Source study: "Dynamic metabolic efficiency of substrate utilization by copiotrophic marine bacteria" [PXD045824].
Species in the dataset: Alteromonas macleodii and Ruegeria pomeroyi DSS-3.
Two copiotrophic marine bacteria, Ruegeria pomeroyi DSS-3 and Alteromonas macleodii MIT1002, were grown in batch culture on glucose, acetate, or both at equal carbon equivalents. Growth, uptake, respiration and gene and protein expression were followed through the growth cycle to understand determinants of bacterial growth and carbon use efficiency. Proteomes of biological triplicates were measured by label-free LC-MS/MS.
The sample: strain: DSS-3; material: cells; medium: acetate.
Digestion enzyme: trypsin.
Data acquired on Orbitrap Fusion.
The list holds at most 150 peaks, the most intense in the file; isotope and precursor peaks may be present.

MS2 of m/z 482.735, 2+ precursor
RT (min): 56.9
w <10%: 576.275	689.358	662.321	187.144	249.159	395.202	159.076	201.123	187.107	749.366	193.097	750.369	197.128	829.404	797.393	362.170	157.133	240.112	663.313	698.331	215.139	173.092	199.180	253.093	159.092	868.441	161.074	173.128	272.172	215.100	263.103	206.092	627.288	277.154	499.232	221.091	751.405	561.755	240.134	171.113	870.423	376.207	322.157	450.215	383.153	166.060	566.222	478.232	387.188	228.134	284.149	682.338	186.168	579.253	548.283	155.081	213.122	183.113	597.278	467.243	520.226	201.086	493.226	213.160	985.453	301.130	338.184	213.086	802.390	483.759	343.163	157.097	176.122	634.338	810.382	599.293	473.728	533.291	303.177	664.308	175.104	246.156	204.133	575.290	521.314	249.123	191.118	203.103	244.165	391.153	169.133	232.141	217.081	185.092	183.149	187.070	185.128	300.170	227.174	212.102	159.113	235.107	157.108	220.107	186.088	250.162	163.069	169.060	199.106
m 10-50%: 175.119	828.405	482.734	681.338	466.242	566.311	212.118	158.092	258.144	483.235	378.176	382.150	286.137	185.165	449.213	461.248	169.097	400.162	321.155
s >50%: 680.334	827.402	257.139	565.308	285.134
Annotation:
175.119	y1
338.184	y2
395.202	y3
466.242	y4
565.308	y5
680.334	y6
827.402	y7
285.134	b2
400.162	b3
499.232	b4
627.288	b6
157.108	y1-H2O
158.092	y1-NH3
321.155	y2-NH3
378.176	y3-NH3
449.213	y4-NH3
548.283	y5-NH3
662.321	y6-H2O
663.313	y6-NH3
810.382	y7-NH3
382.150	b3-H2O
257.139	a2
599.293	a6
473.728	precursor-H2O++
482.734	precursor++
171.113	int. VA
187.107	int. DV-CO
193.097	int. GY-CO
215.100	int. DV
221.091	int. GY
228.134	int. VAG
235.107	int. FD-CO
263.103	int. FD
286.137	int. DVA
343.163	int. DVAG
362.170	int. FDV
176.122	y1 iso1
258.144	a2 iso1
322.157	y2-NH3 iso1
383.153	b3-H2O iso1
450.215	y4-NH3 iso1
467.243	y4 iso1
483.235	precursor++ iso1
566.311	y5 iso1
681.338	y6 iso1
682.338	y6 iso2
828.405	y7 iso1
829.404	y7 iso2
Peptide: HFDVAGYR
Confidence: almost certain, 99%
Not ruled out: none
PTMs: none
Molecular formula: C44H61N13O12
Monoisotopic mass: 963.4563 Da
Explained intensity: 72%
Protein's organism: Ruegeria pomeroyi